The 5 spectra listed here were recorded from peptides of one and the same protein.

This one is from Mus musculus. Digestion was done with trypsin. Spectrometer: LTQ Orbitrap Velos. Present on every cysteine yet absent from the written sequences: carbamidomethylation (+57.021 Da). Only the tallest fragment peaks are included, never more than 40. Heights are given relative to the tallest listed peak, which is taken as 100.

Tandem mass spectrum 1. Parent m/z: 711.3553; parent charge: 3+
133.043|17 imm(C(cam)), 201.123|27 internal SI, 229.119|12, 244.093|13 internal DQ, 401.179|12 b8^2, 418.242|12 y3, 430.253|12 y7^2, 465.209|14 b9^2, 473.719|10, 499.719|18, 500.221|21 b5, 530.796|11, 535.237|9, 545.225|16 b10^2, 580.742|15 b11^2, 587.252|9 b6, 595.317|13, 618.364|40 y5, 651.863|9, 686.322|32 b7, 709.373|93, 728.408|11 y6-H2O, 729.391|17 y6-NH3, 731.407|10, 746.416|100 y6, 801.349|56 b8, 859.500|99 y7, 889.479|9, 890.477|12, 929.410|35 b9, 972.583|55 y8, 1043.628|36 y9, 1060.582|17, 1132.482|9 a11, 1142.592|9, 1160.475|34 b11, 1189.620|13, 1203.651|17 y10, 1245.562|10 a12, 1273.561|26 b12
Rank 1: GNRGDSVDQCALIQSIRDK [very high, 99%]

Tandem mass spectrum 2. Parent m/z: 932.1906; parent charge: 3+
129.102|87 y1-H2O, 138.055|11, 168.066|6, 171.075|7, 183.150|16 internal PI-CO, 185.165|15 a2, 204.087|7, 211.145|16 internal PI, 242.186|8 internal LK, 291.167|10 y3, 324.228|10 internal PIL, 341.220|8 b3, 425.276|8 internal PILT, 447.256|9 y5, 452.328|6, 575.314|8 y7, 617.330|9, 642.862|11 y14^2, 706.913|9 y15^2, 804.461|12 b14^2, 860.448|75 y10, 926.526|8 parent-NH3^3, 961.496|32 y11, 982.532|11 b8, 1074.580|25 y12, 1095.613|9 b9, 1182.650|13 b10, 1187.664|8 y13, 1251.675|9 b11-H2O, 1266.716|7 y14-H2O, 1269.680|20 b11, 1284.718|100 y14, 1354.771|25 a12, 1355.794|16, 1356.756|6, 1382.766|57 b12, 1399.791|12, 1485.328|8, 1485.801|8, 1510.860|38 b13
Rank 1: VIQLNREELSSLKPILTPSTGAGVGSK [very high, 99%]

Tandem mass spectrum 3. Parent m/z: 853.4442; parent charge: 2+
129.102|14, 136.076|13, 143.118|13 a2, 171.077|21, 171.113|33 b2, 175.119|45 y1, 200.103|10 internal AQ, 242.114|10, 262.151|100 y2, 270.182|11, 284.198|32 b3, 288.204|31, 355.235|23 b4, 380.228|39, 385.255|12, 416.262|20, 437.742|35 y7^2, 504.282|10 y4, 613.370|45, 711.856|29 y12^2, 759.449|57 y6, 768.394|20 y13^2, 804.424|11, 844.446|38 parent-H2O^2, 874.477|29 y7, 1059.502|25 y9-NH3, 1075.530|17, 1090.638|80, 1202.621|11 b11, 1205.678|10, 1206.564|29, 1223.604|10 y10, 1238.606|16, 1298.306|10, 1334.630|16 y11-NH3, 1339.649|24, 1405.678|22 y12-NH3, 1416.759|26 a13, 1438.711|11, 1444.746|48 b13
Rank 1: VAIAQFSDDVRLESR [very high, 99%]

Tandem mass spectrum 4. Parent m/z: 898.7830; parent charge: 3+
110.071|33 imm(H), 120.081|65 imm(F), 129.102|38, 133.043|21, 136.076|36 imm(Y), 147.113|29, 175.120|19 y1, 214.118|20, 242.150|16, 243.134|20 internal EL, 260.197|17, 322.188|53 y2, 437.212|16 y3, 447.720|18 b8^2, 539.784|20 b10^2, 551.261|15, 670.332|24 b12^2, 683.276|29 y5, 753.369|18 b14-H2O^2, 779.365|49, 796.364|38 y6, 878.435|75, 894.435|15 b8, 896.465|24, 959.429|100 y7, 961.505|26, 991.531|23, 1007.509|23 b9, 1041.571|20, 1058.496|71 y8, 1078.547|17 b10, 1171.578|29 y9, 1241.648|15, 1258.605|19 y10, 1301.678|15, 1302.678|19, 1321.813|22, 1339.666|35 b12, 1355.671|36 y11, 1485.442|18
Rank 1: ADKAELEHIAFNPSLVYLMDDFR [very high, 99%]

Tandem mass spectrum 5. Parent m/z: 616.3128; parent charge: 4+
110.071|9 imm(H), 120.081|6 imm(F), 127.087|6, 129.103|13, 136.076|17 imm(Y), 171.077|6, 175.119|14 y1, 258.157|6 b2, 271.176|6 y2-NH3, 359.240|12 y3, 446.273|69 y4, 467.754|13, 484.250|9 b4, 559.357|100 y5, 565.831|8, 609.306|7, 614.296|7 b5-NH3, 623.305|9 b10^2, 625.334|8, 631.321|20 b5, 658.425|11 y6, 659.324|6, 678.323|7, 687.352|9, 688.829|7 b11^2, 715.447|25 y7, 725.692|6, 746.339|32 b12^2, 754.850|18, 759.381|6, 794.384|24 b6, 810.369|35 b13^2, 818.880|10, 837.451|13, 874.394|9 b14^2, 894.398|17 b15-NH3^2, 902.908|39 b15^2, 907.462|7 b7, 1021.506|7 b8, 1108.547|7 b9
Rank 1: TRPEFYLNSHMDQQGVISAIR [very high, 99%]

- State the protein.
  Collagen alpha-3(VI) chain (Col6a3, E9PWQ3).